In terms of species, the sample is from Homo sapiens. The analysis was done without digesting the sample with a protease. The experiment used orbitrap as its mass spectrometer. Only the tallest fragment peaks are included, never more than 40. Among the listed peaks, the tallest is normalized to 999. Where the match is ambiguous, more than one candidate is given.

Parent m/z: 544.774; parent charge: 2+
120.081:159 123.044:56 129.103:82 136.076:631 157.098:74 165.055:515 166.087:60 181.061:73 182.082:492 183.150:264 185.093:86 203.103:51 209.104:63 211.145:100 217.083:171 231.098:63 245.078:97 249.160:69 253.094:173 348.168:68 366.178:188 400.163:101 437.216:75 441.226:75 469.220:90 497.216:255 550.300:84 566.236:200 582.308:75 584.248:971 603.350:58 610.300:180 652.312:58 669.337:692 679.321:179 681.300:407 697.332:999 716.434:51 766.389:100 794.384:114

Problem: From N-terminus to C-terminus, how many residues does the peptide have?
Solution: Residues: 9.

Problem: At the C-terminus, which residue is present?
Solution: Tyrosine, Y.

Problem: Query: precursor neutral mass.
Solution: By the relation M = (m/z − 1.00728) × 2, M is 1087.533 Da.

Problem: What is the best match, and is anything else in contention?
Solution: {"SPFHDIPIY": "99%"}

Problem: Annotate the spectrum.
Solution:
| m/z | ion |
|---|---|
| 120.081 | immonium F |
| 136.076 | immonium Y |
| 157.098 | a2 |
| 182.082 | y1 |
| 183.150 | int. IP-CO |
| 185.093 | b2 |
| 211.145 | int. IP |
| 253.094 | int. HD |
| 366.178 | int. HDI |
| 400.163 | int. FHD |
| 441.226 | a4 |
| 469.220 | b4 |
| 497.216 | int. PFHD |
| 566.236 | b5-H2O |
| 584.248 | b5 |
| 610.300 | int. PFHDI |
| 669.337 | a6 |
| 679.321 | b6-H2O |
| 697.332 | b6 |
| 766.389 | a7 |
| 794.384 | b7 |